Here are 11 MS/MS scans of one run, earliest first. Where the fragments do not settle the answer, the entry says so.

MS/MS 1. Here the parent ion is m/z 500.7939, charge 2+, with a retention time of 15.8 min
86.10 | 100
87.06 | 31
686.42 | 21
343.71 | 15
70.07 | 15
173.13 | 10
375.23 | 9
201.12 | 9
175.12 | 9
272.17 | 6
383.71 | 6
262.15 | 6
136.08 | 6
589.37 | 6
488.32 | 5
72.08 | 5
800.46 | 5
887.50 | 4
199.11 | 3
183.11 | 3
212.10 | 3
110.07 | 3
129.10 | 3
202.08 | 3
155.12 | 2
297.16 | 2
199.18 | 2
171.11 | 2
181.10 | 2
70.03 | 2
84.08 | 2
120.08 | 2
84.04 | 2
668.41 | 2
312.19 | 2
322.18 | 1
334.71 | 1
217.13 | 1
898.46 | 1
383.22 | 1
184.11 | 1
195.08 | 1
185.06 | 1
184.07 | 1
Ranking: none found
Neutral mass: 999.573 Da

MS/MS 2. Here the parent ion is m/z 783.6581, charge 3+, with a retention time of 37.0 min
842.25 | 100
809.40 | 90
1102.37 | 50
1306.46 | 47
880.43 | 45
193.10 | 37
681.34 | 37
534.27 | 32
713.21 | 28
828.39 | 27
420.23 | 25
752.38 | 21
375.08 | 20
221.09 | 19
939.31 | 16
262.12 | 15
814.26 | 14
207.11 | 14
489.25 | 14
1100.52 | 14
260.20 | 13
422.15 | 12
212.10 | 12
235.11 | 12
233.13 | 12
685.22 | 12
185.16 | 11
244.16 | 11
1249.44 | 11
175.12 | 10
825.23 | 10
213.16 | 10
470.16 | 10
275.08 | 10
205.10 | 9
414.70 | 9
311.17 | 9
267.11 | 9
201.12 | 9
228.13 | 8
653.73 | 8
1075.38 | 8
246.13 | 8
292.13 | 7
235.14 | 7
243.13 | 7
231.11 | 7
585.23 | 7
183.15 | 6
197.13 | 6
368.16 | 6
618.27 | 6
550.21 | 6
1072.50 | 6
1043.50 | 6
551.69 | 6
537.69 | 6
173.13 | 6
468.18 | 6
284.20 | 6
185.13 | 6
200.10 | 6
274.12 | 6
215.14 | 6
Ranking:
1) C[Pyro-carbamidomethyl]AC[Carbamidomethyl]SNHEPYFGYAGAFNC[Carbamidomethyl]LK [fair]
Neutral mass: 2347.952 Da
Interpreted peaks: 193.10 = int(GY-CO); 200.10 = int(AGA); 205.10 = int(FG); 207.11 = int(YA-CO); 221.09 = int(GY); 235.11 = int(YA); 246.13 = int(C[Carbamidomethyl]L-CO); 260.20 = y2+; 262.12 = int(FN); 267.11 = int(HE); 274.12 = int(C[Carbamidomethyl]L); 275.08 = int(NC[Carbamidomethyl]); 292.13 = int(GYA); 368.16 = int(YFG); 375.08 = b3+; 420.23 = y3+; 422.15 = int(FNC[Carbamidomethyl]); 468.18 = int(SNHE); 470.16 = b8++; 534.27 = y4+; 551.69 = b9++; 653.73 = b11++; 681.34 = y5+; 685.22 = a6+; 713.21 = b6+; 752.38 = y6+; 809.40 = y7+; 814.26 = a7+; 825.23 = b7-NH3+; 842.25 = b7+; 880.43 = y8+; 939.31 = b8+; 1043.50 = y9+; 1100.52 = y10+; 1102.37 = b9+; 1249.44 = b10+; 1306.46 = b11+

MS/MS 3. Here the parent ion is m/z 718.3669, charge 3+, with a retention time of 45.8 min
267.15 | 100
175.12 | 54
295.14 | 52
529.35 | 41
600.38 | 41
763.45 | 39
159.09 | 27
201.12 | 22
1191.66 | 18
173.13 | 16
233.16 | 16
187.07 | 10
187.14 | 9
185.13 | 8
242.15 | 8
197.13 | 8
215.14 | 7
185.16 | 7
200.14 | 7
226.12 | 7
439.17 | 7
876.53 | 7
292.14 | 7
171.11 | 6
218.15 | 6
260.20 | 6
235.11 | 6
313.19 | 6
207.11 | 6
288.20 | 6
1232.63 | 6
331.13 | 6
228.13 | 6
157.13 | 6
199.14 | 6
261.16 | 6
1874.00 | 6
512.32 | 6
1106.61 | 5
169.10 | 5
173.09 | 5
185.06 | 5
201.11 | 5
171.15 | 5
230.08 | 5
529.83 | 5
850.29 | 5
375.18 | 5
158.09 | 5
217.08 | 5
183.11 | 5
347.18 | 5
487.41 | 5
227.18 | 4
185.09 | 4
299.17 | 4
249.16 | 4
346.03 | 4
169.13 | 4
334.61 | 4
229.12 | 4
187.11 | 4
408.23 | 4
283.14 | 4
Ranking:
1) FFLDPGHM[Oxidation]SPMLYAGLALR picked at isotope +1 [good]
Monoisotopic mass: 2151.0645 Da
Neutral mass: 2152.079 Da (M+1 peak)
Interpreted peaks: 157.13 = int(LA-CO); 158.09 = y1-NH3+; 171.11 = int(GL); 175.12 = y1+; 185.09 = int(SP); 185.13 = int(LA); 201.12 = int(LD-CO); 207.11 = int(YA-CO); 229.12 = int(LD); 233.16 = int(FL-CO); 235.11 = int(YA); 242.15 = int(AGL); 261.16 = int(FL); 267.15 = a2+; 288.20 = y2+; 292.14 = int(PGH); 295.14 = b2+; 313.19 = int(AGLA); 408.23 = b3+; 439.17 = int(PGHM[Oxidation]); 512.32 = y5-NH3+; 529.35 = y5+; 600.38 = y6+; 763.45 = y7+; 876.53 = y8+; 1191.66 = y11+

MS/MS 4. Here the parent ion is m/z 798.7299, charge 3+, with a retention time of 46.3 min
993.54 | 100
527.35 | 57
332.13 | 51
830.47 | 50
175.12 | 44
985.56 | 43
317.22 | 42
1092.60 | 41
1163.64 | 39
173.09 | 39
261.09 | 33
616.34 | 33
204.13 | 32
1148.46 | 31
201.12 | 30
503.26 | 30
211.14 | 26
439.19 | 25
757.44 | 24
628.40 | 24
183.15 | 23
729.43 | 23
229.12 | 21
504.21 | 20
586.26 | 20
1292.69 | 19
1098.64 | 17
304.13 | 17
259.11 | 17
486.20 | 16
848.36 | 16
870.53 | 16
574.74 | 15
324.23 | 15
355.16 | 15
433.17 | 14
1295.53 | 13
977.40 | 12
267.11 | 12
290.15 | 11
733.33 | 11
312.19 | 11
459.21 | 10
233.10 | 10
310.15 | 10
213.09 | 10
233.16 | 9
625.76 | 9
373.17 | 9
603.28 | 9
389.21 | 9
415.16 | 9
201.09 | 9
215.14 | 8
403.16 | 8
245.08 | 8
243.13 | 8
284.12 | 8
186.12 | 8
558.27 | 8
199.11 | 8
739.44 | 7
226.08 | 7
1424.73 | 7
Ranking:
1) ATHEFFDENGFIDIETPILGK picked at isotope +1 [firm]
Monoisotopic mass: 2392.1587 Da
Neutral mass: 2393.168 Da (M+1 peak)
Interpreted peaks: 173.09 = b2+; 186.12 = y2-H2O+; 204.13 = y2+; 310.15 = b3+; 312.19 = int(TPI); 317.22 = y3+; 324.23 = int(PIL); 439.19 = b4+; 459.21 = int(DIET); 527.35 = y5+; 558.27 = a5+; 574.74 = b10++; 586.26 = b5+; 628.40 = y6+; 733.33 = b6+; 739.44 = y7-H2O+; 757.44 = y7+; 848.36 = b7+; 870.53 = y8+; 977.40 = b8+; 985.56 = y9+; 1098.64 = y10+; 1148.46 = b10+; 1295.53 = b11+

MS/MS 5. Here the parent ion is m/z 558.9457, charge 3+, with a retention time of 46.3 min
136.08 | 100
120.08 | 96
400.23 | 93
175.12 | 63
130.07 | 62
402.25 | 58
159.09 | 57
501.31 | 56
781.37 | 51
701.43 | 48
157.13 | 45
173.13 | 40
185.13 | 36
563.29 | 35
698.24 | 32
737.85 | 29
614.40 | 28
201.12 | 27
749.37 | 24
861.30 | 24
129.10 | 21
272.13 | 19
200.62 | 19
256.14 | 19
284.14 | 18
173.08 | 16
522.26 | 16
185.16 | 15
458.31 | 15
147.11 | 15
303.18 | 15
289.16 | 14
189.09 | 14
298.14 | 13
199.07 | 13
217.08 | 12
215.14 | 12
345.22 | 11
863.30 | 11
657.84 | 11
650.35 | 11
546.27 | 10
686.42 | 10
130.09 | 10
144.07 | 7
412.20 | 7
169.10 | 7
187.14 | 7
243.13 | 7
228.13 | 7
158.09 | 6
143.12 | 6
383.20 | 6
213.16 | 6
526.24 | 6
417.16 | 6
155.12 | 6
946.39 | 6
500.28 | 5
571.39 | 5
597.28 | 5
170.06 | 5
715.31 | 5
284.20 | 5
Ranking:
1) LSC[Carbamidomethyl]AEDYLSLVLNR and a sodium ion in place of a proton (+21.982 Da), position not fixed by the fragments [good]
Neutral mass: 1673.815 Da
Interpreted peaks: 136.08 = Imm-Y; 158.09 = y1-NH3+; 173.13 = a2+; 175.12 = y1+; 185.16 = int(LV-CO); 201.12 = b2+; 213.16 = int(LV); 228.13 = int(LN); 272.13 = y2-NH3+; 289.16 = y2+; 402.25 = y3+; 501.31 = y4+; 614.40 = y5+; 657.84 = y11++; 698.24 = b6+; 701.43 = y6+; 737.85 = y12++; 781.37 = y13++; 861.30 = b7+

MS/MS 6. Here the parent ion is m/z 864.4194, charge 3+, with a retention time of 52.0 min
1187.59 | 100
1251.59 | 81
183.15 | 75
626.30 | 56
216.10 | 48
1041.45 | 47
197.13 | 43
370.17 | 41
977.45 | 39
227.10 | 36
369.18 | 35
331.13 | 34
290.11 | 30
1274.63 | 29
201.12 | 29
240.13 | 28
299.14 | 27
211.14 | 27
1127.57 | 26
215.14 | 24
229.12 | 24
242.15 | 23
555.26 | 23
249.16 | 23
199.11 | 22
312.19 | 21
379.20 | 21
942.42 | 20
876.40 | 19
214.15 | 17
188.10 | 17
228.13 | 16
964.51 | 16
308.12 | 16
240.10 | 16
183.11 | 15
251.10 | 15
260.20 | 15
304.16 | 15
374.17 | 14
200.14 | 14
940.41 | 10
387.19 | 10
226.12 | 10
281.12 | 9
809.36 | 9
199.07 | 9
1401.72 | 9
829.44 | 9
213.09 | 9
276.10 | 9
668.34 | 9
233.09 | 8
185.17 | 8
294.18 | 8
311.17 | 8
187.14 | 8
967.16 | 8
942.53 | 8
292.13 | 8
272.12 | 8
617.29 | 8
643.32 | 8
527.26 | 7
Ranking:
1) NTTAPAAEWIAGGVPITMMM[Oxidation]NIER picked at isotope +1 [tentative]
2) NTTAPAAEWIAGGVPITMM[Oxidation]MNIER picked at isotope +1 [tentative]
Neutral mass: 2590.236 Da (M+1 peak)
Interpreted peaks, assuming the first: 188.10 = a2+; 199.07 = b2-NH3+; 216.10 = b2+; 240.13 = int(APA); 242.15 = int(IAG); 272.12 = int(AAE); 294.18 = int(PIT-H2O); 299.14 = b3-H2O+; 304.16 = y2+; 311.17 = int(APAA); 312.19 = int(PIT); 369.18 = int(PAAE); 370.17 = b4-H2O+; 555.26 = int(PAAEW); 617.29 = y10-H2O++; 626.30 = y10++; 668.34 = int(PAAEWI); 809.36 = y6+; 876.40 = y7-CH4SO+; 940.41 = y7+; 942.42 = b9+; 977.45 = y8-CH4SO+; 1041.45 = y8+; 1187.59 = y10-CH4SO+; 1251.59 = y10+

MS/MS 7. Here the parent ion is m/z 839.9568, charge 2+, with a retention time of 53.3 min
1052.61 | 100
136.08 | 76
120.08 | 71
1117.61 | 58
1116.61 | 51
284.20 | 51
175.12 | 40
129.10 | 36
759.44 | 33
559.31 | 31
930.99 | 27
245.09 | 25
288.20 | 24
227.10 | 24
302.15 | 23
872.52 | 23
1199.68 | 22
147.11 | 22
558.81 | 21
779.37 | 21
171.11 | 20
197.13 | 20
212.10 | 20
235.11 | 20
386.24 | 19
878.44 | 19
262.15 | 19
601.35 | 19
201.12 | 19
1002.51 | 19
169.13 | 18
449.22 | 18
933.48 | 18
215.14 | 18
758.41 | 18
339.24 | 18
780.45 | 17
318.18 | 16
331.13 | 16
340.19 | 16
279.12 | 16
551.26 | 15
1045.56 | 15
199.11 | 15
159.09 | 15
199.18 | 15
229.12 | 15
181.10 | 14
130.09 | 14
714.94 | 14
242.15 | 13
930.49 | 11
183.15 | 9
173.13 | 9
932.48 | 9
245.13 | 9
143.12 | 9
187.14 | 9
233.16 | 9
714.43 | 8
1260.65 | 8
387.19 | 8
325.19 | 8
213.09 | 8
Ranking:
1) LGIMFPM[Oxidation]IGTLAELR picked at isotope +1 [firm]
Monoisotopic mass: 1676.8994 Da
Neutral mass: 1677.899 Da (M+1 peak)
Interpreted peaks: 120.08 = Imm-F; 143.12 = a2+; 171.11 = b2+; 175.12 = y1+; 284.20 = b3+; 288.20 = y2+; 302.15 = int(GIM); 449.22 = int(GIMF); 558.81 = y10++; 559.31 = y10++ isotope; 759.44 = y7+; 872.52 = y8+; 1052.61 = y10-CH4SO+; 1116.61 = y10+; 1117.61 = y10+ isotope; 1199.68 = y11-CH4SO+

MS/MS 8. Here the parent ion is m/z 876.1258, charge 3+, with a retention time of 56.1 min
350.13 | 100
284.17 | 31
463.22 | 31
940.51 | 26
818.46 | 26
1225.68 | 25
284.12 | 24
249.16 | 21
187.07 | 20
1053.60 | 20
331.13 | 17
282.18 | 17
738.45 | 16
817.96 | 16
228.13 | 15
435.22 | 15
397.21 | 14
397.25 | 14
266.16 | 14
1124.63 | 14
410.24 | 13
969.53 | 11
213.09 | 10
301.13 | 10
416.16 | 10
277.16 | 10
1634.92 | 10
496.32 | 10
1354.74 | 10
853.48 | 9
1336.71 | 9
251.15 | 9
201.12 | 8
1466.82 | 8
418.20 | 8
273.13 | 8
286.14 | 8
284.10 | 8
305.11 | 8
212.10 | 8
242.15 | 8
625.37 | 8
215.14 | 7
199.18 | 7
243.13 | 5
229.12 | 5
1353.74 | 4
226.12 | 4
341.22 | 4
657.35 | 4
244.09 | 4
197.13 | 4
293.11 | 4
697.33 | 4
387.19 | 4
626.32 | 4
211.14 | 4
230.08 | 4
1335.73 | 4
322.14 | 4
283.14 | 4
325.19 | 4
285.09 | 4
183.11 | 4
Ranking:
1) GEYIINWDPALQTALSDIEVIHK picked at isotope +1 [good]
Monoisotopic mass: 2624.3486 Da
Neutral mass: 2625.356 Da (M+1 peak)
Interpreted peaks: 183.11 = int(LS-H2O); 187.07 = b2+; 201.12 = int(LS); 213.09 = int(DP); 215.14 = int(IE-CO); 228.13 = int(IN); 229.12 = int(DI); 242.15 = int(LQ); 243.13 = int(IE); 249.16 = int(YI-CO); 251.15 = int(IH); 266.16 = y2-H2O+; 273.13 = int(NW-CO); 277.16 = int(YI); 282.18 = int(PAL); 284.12 = int(DPA); 284.17 = y2+; 293.11 = int(EY); 301.13 = int(NW); 322.14 = a3+; 341.22 = int(IIN); 350.13 = b3+; 397.21 = int(DPAL); 397.25 = y3+; 410.24 = int(PALQ); 416.16 = int(NWD); 435.22 = a4+; 463.22 = b4+; 496.32 = y4+; 625.37 = y5+; 738.45 = y6+; 817.96 = y15++; 818.46 = y15++ isotope; 853.48 = y7+; 940.51 = y8+; 1053.60 = y9+; 1124.63 = y10+; 1225.68 = y11+; 1335.73 = y12-H2O+; 1336.71 = y12-NH3+; 1353.74 = y12+; 1354.74 = y12+ isotope; 1466.82 = y13+; 1634.92 = y15+

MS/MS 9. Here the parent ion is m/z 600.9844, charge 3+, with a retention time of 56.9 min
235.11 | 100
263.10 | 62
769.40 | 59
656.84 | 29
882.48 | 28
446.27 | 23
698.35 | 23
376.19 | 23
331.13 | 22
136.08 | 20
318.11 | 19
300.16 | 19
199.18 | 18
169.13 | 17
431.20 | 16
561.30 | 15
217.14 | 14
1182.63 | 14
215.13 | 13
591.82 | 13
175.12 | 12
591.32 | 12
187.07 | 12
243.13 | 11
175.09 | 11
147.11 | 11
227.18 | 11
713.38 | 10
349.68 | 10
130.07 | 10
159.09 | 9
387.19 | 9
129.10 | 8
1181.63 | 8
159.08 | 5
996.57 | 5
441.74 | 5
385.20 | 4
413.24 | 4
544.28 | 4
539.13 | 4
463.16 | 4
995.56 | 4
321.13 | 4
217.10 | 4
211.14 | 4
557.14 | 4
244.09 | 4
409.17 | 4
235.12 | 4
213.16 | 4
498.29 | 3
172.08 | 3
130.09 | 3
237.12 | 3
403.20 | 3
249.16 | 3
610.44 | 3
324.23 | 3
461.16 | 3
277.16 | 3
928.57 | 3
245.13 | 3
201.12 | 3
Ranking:
1) DFILMGELIASDALHR [fair]
Neutral mass: 1799.931 Da
Interpreted peaks: 159.08 = int(AS); 175.12 = y1+; 187.07 = int(GE); 199.18 = int(IL-CO); 217.14 = int(LM-CO); 227.18 = int(IL); 235.11 = a2+; 243.13 = int(EL); 245.13 = int(LM); 263.10 = b2+; 300.16 = int(GEL); 318.11 = int(MGE); 349.68 = y6++; 376.19 = b3+; 385.20 = y7++; 413.24 = int(GELI); 431.20 = int(LMGE); 441.74 = y8++; 498.29 = y9++; 591.32 = y11++; 591.82 = y11++ isotope; 656.84 = y12++; 698.35 = y6+; 713.38 = y13++; 769.40 = y7+; 882.48 = y8+; 995.56 = y9+; 996.57 = y9+ isotope; 1181.63 = y11+

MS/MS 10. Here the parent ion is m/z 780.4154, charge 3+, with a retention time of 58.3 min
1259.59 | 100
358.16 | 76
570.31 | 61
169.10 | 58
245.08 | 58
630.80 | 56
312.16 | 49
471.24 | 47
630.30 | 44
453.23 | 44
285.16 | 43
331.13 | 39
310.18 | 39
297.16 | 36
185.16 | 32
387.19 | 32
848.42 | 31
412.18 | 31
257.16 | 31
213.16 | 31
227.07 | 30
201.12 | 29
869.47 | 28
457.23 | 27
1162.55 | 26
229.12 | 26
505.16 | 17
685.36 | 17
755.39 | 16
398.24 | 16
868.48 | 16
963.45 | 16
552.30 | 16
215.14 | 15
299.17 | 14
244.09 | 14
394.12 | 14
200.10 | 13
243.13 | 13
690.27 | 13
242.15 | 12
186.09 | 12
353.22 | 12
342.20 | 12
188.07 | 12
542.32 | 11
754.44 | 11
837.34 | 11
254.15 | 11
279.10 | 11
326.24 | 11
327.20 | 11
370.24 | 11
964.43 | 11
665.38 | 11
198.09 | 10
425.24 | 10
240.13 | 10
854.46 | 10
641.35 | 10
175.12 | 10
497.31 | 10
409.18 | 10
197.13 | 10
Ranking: unidentified
Neutral mass: 2338.224 Da

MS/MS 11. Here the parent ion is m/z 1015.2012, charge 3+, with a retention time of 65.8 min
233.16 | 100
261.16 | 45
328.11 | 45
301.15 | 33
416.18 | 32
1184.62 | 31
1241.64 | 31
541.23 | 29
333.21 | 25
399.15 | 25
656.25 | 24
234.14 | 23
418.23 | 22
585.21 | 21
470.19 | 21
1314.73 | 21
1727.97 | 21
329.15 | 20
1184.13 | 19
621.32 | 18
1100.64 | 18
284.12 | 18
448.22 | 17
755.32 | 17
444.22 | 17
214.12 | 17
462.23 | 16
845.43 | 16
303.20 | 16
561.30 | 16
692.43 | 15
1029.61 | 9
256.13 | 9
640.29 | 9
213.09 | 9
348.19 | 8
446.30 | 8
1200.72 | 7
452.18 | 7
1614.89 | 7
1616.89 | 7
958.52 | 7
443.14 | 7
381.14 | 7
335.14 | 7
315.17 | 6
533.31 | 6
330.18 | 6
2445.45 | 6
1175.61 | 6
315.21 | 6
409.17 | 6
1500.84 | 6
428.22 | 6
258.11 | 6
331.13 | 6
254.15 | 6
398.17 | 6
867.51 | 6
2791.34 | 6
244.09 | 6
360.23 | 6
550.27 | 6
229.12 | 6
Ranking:
1) FISNVDPDDAAGVLNSIDVAHSIFVLVSK picked at isotope +1 [good]
Monoisotopic mass: 3041.5710 Da
Neutral mass: 3042.582 Da (M+1 peak)
Interpreted peaks: 233.16 = a2+; 234.14 = y2+; 258.11 = int(DAA); 261.16 = b2+; 301.15 = int(SNV); 315.17 = int(ISN); 328.11 = int(DPD); 329.15 = int(NVD); 330.18 = b3-H2O+; 333.21 = y3+; 348.19 = b3+; 360.23 = int(IFV); 399.15 = int(PDDA); 416.18 = int(SNVD); 443.14 = int(DPDD); 444.22 = b4-H2O+; 446.30 = y4+; 462.23 = b4+; 470.19 = int(PDDAA); 533.31 = a5+; 561.30 = b5+; 692.43 = y6+; 1029.61 = y9+; 1100.64 = y10+; 1175.61 = y23-NH3++; 1184.13 = y23++; 1184.62 = y23++ isotope; 1241.64 = y24++; 1314.73 = y12+

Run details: Digestion protease: trypsin. Tandem mass spectra were obtained on Q Exactive by means of HCD fragmentation.